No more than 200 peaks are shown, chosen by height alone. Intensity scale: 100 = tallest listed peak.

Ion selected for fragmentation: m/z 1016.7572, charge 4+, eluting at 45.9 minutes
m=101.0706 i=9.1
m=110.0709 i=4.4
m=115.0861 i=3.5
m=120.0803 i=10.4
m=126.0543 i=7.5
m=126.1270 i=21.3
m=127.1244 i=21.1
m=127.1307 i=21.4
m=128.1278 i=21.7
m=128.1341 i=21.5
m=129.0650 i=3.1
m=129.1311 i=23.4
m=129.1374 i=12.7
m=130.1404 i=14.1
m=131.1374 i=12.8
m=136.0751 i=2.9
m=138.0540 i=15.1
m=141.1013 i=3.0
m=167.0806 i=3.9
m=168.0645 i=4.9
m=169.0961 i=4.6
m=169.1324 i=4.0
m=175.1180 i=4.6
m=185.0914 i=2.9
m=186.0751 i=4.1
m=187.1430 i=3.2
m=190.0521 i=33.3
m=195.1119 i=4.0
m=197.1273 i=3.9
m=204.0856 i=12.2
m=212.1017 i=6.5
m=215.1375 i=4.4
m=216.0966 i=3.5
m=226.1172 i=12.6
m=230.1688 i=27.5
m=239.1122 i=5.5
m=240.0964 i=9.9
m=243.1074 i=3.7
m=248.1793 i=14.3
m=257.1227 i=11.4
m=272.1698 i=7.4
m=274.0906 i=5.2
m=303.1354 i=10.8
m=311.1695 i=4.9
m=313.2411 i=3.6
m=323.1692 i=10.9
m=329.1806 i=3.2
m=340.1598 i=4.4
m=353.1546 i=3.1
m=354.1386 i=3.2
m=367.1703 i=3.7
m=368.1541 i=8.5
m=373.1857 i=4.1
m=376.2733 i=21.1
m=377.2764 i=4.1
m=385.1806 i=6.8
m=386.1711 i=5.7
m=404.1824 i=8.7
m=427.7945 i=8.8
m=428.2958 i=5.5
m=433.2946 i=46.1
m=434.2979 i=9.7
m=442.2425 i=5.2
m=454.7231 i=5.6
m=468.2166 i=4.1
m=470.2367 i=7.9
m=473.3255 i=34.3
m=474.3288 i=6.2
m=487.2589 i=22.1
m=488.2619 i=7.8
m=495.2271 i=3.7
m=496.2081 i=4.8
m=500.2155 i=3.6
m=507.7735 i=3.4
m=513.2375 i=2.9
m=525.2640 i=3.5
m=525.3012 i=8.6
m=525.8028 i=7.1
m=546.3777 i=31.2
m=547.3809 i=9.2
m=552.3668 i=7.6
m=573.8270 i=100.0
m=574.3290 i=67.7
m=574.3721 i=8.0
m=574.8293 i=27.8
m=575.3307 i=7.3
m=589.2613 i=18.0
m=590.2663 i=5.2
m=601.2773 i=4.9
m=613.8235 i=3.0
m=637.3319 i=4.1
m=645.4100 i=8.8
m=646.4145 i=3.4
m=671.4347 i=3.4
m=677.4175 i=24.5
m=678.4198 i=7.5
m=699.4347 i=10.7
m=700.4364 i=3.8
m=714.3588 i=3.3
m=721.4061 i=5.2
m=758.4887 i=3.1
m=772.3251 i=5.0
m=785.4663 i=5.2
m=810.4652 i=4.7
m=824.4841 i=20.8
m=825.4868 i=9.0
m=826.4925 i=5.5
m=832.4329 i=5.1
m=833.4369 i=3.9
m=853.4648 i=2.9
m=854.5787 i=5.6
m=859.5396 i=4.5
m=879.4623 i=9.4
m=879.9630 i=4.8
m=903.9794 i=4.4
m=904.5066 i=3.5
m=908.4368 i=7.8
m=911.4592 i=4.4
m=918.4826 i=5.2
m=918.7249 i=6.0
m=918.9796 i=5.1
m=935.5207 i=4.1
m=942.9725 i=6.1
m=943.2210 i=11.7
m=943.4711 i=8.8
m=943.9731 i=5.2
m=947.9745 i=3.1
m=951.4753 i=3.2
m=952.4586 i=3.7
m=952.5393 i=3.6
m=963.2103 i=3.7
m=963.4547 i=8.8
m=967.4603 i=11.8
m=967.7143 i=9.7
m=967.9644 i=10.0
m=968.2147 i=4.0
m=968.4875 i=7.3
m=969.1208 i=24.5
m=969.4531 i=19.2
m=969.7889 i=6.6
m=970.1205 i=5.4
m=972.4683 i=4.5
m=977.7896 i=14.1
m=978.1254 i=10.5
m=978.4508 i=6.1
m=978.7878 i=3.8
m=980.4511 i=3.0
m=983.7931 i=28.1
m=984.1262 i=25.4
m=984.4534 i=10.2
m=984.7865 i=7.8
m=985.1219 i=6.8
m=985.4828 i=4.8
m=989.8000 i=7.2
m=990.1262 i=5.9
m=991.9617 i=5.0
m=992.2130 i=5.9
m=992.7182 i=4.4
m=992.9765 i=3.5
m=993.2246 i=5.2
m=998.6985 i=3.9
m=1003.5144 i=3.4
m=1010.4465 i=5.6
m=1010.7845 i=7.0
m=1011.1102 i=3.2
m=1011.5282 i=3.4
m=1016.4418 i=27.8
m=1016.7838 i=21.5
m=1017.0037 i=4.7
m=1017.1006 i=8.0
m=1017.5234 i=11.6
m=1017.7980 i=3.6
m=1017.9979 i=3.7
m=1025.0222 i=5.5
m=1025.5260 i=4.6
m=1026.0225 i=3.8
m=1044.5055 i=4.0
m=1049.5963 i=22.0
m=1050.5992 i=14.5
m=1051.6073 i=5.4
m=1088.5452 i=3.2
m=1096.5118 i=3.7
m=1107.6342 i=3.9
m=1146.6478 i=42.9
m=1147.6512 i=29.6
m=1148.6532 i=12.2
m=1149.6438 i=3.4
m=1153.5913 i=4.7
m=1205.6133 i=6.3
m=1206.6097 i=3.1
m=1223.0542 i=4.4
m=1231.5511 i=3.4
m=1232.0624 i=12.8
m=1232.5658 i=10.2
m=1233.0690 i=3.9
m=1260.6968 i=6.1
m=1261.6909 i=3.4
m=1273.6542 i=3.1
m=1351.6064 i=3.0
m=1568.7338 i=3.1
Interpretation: (+42.01)-M(+15.99)LTNANS(+79.97)PPK(+229.16)FPNQQQQQQQQNPPQFMLGK(+229.16) - highly likely, 90%
Formula: C168[13C]8H278N47[15N]2O55PS2
Error: +3.6 ppm
Share of listed intensity explained: 50%
Cleavages seen: 14 of 29
Source protein: non-specific serine/threonine protein kinase (mapkapk2a, Q7T2F2)
Organism: Danio rerio
Measured neutral mass: 4063.000 Da
Peak annotations:
  573.8270 y8²⁺
  574.3290 y8²⁺ isotope
  433.2946 y2
  1146.6478 y8
  190.0521 b1
  546.3777 y3
  1147.6512 y8 isotope
  574.8293 y8²⁺ 2nd isotope
  230.1688 tag ion
  677.4175 y4
  129.1311 tag reporter
  1049.5963 y7
  128.1278 tag reporter
  128.1341 tag reporter
  127.1307 tag reporter
  126.1270 tag reporter
  127.1244 tag reporter
  376.2733 y1
  824.4841 y5
  589.2613 b5
  1050.5992 y7 isotope
  130.1404 tag reporter
  131.1374 tag reporter
  129.1374 tag reporter
  1148.6532 y8 2nd isotope
  323.1692 int(PPQ)
  303.1354 b2
  699.4347 int(PPK(+229.16)F)
  120.0803 Imm-F
  434.2979 y2 isotope
  547.3809 y3 isotope
  101.0706 Imm-Q
  825.4868 y5 isotope
  404.1824 b3
  525.3012 y7²⁺
  470.2367 int(PPQF)
  552.3668 int(PPK(+229.16))
  678.4198 y4 isotope
  575.3307 y8²⁺ 3rd isotope
  525.8028 y7²⁺ isotope
  385.1806 int(QQQ)
  1260.6968 y9
  386.1711 b3-H2O
  826.4925 y5 2nd isotope
  1051.6073 y7 2nd isotope
  590.2663 b5 isotope
  772.3251 b7-H3PO4
  311.1695 int(LTN-H2O)
  601.2773 int(PPQFM)
  340.1598 int(PNQ)
  935.5207 y6-NH3
  468.2166 int(PNQQ)
  373.1857 int(PQF)
  377.2764 y1 isotope
  700.4364 int(PPK(+229.16)F) isotope
  952.5393 y6
  500.2155 b4-H2O
  525.2640 b5-CH4SO
  1261.6909 y9 isotope
  714.3588 int(PPQFML)
  329.1806 int(LTN)
  1568.7338 b11
  513.2375 int(QQQQ)

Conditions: Sample source (organism): Danio rerio. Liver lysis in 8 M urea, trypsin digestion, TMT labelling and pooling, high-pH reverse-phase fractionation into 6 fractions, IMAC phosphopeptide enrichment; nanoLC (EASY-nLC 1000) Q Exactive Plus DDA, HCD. Sample details: material: liver; extract: IMAC phosphopeptide enrichment; tmt mix: wild type and elovl6 knockout livers. Proteins were proteolysed with trypsin. MS2 spectra: HCD, acquired on Q Exactive Plus.